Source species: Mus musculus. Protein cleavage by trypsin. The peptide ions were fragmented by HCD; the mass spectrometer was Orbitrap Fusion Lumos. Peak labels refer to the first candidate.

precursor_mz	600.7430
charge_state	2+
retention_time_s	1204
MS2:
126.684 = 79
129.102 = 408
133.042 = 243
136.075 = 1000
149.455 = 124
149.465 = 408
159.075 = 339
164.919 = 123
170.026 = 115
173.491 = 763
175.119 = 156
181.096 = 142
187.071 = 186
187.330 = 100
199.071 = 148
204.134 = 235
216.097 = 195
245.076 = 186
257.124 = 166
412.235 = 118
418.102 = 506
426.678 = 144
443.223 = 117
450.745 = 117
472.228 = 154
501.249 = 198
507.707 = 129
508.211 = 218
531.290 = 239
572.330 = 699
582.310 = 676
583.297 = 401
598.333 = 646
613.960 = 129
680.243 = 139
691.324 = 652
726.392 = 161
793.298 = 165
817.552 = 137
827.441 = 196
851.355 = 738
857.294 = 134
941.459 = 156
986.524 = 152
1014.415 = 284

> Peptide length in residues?
10 residues in total.

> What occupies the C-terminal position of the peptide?
Residue: lysine (K).

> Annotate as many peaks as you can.
y2+ (204.134), y5+ (531.290), y6+ (691.324), y7+ (851.355), y8+ (1014.415), y8++ (507.707), b2+ (187.071), y1-H2O+ (129.102), y4-NH3+ (443.223), a2+ (159.075), C(cam) immonium (133.042), Y immonium (136.075)

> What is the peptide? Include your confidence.
DAYC(+57.02)C(+57.02)AQQGK, 99%

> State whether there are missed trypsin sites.
It has none.

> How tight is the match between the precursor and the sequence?
The calculated m/z equals 600.7422; accordingly, the error equals +1.3 ppm.

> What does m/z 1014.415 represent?
The peak at m/z 1014.415 is y8+: the last 8 residues (YCCAQQGK), charge 1+.